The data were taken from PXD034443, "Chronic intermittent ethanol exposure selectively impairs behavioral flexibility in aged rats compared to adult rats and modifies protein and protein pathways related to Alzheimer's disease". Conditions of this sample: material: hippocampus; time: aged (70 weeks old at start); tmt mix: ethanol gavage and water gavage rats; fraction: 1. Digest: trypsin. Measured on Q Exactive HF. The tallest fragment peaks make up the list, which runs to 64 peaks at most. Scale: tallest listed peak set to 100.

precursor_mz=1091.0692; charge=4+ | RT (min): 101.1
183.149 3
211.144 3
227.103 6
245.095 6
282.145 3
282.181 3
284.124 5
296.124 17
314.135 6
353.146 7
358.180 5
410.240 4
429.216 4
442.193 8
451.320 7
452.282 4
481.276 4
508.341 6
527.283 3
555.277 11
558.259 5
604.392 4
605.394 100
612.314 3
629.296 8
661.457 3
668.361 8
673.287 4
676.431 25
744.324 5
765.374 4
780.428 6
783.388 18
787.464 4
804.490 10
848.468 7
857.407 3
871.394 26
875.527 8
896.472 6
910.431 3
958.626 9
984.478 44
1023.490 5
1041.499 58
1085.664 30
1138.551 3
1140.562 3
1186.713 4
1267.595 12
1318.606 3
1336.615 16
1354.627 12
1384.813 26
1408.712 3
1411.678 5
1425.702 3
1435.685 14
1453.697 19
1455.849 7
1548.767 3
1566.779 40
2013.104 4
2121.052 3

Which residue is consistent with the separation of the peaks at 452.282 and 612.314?
The separation is 160.032, consistent with cysteine (C) with carbamidomethylation at residue mass 160.031.

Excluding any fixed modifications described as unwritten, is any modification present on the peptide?
Yes. Modification entry: a TMTpro tag on the N-terminus, carbamidomethylation on C2, oxidation on M21 and a TMTpro tag on K36.

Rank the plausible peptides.
(tmtpro)-FC(cam)SGDLGPESVLPDTQLLDPM(ox)LAEAPTTPLAQAPGK(tmtpro)
Certainty: very high, 99%

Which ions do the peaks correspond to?
m/z 183.149: LP-CO internal
m/z 211.144: LP internal
m/z 227.103: PE internal
m/z 245.095: PM(ox) internal
m/z 282.181: PLA internal
m/z 284.124: GPE internal
m/z 296.124: PES-H2O internal
m/z 314.135: PES internal
m/z 358.180: PM(ox)L internal
m/z 410.240: PLAQ internal
m/z 429.216: PM(ox)LA internal
m/z 442.193: PDTQ internal
m/z 451.320: y1+
m/z 452.282: b1+
m/z 481.276: PLAQA internal
m/z 508.341: y2+
m/z 555.277: PDTQL internal
m/z 558.259: PM(ox)LAE internal
m/z 605.394: y3+
m/z 612.314: b2+
m/z 629.296: PM(ox)LAEA internal
m/z 668.361: PDTQLL internal
m/z 676.431: y4+
m/z 787.464: y5-NH3+
m/z 804.490: y5+
m/z 871.394: b5+
m/z 875.527: y6+
m/z 984.478: b6+
m/z 1023.490: b7-H2O+
m/z 1041.499: b7+
m/z 1085.664: y8+
m/z 1138.551: b8+
m/z 1186.713: y9+
m/z 1267.595: b9+
m/z 1336.615: b10-H2O+
m/z 1354.627: b10+
m/z 1384.813: y11+
m/z 1425.702: a11+
m/z 1435.685: b11-H2O+
m/z 1453.697: b11+
m/z 1455.849: y12+
m/z 1548.767: b12-H2O+
m/z 1566.779: b12+
m/z 2013.104: y17+
m/z 2121.052: b17+

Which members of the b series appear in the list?
b1, b2, b5, b6, b7, b8, b9, b10, b11, b12 and b17.

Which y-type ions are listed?
y1, y2, y3, y4, y5, y6, y8, y9, y11, y12 and y17.

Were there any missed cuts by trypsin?
Zero.

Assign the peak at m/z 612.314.
The peak at m/z 612.314 is b2+: the first 2 residues (FC), charge 1+.